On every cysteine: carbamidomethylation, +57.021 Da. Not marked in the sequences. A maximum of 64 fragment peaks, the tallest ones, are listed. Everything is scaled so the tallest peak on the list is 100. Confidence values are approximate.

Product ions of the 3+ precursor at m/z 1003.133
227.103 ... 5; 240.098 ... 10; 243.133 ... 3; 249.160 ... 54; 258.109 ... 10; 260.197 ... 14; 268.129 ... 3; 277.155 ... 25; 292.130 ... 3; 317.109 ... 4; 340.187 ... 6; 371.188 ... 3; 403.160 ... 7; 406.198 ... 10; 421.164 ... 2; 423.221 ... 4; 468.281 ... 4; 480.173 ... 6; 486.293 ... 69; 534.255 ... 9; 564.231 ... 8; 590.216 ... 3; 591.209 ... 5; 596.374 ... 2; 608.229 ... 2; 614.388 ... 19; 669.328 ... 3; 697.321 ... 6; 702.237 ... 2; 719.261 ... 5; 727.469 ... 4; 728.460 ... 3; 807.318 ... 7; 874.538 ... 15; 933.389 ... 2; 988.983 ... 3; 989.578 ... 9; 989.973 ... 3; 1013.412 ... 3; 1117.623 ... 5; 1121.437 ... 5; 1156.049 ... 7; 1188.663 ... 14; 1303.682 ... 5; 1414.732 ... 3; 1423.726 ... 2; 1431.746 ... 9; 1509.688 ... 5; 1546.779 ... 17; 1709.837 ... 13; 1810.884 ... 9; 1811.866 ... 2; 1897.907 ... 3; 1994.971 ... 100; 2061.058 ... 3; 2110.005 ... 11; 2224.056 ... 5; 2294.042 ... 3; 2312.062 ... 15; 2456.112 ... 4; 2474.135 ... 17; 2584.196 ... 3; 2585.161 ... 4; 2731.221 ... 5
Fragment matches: internal-PE 227.103; internal-EQ-H2O 240.098; internal-IE 243.133; a2 249.160; internal-EQ 258.109; y2 260.197; b2 277.155; internal-QY 292.130; internal-SND 317.109; internal-PEI 340.187; b3 406.198; y4-H2O 468.281; internal-YSND 480.173; y4 486.293; b4 534.255; internal-PSTYD 564.231; y5-H2O 596.374; y5 614.388; a5 669.328; b5 697.321; y6 727.469; y7 874.538; y17-H2O^2+ 988.983; y8 989.578; b8 1013.412; y9 1117.623; y20^2+ 1156.049; y10 1188.663; y11 1303.682; y12-NH3 1414.732; y12 1431.746; y13 1546.779; y14 1709.837; y15 1810.884; y16 1897.907; y17 1994.971; y18 2110.005; y19 2224.056; y20-NH3 2294.042; y21-H2O 2456.112; y21 2474.135; y22-H2O 2584.196; y22-NH3 2585.161; y23 2731.221
Sequence: YIEQYSNDPSTYDQDAQDFLKPEIK (0.99)
Elemental formula: C134H195N31O48
Calculated monoisotopic mass: 3006.3771 Da
Bond coverage: 21 of 24
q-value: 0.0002
Taxon: Verticillium dahliae
Measured neutral mass: 3006.377 Da
Specificity: one end was not made by the enzyme

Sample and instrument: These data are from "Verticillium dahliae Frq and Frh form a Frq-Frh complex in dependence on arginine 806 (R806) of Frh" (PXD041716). The biological source of the sample is Verticillium dahliae JR2. Conditions of this sample: strain: JR2; material: mycelium; medium: simulated xylem medium; time: 2 days; extract: GFP pull-down eluate. Enzyme: trypsin. Acquired on Q Exactive HF. Note that fragments of known charge are reported as if singly charged.